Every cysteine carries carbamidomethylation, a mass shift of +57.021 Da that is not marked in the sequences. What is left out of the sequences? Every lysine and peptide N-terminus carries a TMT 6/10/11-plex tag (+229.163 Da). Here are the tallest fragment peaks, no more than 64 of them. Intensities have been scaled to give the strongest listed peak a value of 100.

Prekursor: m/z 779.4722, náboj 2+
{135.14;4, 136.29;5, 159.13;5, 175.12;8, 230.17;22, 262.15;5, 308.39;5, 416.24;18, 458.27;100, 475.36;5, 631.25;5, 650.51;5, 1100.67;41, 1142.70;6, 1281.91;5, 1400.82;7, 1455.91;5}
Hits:
1. ADIVKDPVSR (80%)
Observed mass: 1556.930 Da
Peak labels: 175.12 is y1, 262.15 is y2, 458.27 is y4, 1142.70 is y8, 416.24 is b2, 1100.67 is b6, 230.17 is intact tag

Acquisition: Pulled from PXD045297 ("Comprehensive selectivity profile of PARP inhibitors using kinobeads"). Source organism: Homo sapiens. Sample details: material: lysate mix of HEK293, K-562, HepG2 cells and placenta; method: kinobeads pull-down, TMT labelled. Digested with trypsin.